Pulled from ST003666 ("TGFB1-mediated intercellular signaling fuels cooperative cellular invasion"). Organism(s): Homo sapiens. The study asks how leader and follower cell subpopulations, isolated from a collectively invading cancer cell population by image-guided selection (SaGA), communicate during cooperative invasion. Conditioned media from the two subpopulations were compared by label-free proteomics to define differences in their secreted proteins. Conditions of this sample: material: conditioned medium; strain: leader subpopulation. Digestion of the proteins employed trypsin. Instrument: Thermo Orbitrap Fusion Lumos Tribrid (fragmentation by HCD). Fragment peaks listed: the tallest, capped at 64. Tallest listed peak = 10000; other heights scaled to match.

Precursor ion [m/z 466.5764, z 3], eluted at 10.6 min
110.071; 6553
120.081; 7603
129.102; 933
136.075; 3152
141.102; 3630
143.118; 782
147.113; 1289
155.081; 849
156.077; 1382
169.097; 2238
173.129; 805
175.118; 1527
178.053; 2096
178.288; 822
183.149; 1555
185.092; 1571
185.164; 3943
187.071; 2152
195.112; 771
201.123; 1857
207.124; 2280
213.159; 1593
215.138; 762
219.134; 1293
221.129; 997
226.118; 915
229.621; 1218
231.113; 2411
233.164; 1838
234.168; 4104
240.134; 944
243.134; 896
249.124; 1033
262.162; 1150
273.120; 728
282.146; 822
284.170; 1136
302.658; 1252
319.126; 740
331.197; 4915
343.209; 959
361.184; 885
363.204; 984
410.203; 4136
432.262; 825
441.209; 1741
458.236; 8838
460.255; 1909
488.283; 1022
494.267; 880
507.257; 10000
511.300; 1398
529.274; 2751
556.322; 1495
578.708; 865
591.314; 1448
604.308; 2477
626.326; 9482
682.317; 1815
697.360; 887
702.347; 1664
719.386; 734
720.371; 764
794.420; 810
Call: SPQPPPPAPAPARD
Confidence: 0.98
Calculated monoisotopic mass: 1396.7099 Da
Precursor error: -1.8 ppm
Taxon: Homo sapiens
Residues the ladder does not order: S1-P2, Q3-P4, A12-D14
Fragment assignments: 361.184 y3; 458.236 y4; 229.621 y4(2+); 529.274 y5; 626.326 y6; 697.360 y7; 794.420 y8; 185.092 b2; 410.203 b4; 507.257 b5; 604.308 b6; 273.120 y2-NH3; 441.209 y4-NH3; 240.134 internal APA; 363.204 internal PPPA; 460.255 internal PPPPA